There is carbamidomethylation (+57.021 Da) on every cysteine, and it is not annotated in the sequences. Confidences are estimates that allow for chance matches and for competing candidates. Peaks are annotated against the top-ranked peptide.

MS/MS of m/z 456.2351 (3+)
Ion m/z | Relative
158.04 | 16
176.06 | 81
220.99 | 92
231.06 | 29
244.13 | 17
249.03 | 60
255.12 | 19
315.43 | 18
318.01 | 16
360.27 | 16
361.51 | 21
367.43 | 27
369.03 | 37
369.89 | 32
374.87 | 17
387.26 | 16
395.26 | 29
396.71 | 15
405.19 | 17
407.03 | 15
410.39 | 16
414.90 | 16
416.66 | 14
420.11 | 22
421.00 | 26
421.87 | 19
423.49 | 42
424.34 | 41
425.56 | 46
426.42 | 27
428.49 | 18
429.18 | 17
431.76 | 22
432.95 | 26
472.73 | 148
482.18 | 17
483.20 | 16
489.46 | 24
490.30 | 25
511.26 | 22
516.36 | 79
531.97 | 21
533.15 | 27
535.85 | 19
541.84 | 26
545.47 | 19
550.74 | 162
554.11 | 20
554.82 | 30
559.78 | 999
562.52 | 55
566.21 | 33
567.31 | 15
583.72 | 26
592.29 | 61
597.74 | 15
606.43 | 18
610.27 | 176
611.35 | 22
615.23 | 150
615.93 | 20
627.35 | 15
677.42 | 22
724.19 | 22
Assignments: 677.42 -> y6, 472.73 -> y9^2+, 516.36 -> y10^2+, 559.78 -> y11^2+, 610.27 -> y12^2+, 249.03 -> b2, 550.74 -> y11-H2O^2+, 220.99 -> a2 or y6-NH3^3+
Match: FTSSPGLSTEGKR
Chance of being right: 0.99
Other contenders: none close
Modifications: none; Formula: C58H95N17O21; Theoretical neutral mass: 1365.6888 Da; Matched intensity: 54%; Bonds covered: 5 of 12; Observed mass: 1365.683 Da; Residues whose order the peaks leave open: P5-L7, S8-R13

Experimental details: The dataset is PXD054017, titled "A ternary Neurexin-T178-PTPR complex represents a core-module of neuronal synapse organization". Organisms in this study: Mus musculus and Rattus norvegicus. Sample details: material: brain membrane fraction; treatment: affinity purification with anti-NRX1-3; method: Orbitrap Elite, CID top10. Proteins were cut into peptides with trypsin. Fragmented by CID. Fragment m/z values are accurate only to about 0.5.